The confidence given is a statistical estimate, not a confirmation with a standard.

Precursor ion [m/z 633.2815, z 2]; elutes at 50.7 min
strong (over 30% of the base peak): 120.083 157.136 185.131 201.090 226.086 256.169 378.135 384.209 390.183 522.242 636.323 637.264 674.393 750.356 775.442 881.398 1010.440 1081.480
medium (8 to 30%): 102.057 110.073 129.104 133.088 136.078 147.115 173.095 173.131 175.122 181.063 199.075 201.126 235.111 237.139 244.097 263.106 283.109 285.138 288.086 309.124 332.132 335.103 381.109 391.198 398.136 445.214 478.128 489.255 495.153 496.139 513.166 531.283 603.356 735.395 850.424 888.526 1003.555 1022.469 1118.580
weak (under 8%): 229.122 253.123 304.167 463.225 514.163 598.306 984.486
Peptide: ENGDDVFVHFS
Estimated confidence: very high
Mass error: +9.8 ppm
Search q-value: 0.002
Precursor neutral mass: 1264.548 Da
Termini: one end was not made by the enzyme
Stretches of unproven order: E1-N2, G3-D4, F10-S11
Fragment assignments: 253.123 [y2 +FS], 390.183 [y3 +H], 489.255 [y4 +V], 636.323 [y5 +F], 735.395 [y6 +V], 850.424 [y7 +D], 1022.469 [y9 +GD], 244.097 [b2 +EN], 235.111 [y2-H2O], 226.086 [b2-H2O], 283.109 [b3-H2O], 398.136 [b4-H2O], 513.166 [b5-H2O], 102.057 [a1], 288.086 [internal-GDD], 384.209 [internal-FVH], 531.283 [internal-FVHF], 110.073 [Imm-H], 120.083 [Imm-F]

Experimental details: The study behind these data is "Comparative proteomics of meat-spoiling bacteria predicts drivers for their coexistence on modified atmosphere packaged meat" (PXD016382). Sample conditions: material: bacterial cells; medium: meat simulation medium; time: exponential growth phase. Proteolysis was carried out with trypsin. Tandem mass spectra were obtained on Q Exactive HF-X by means of HCD fragmentation.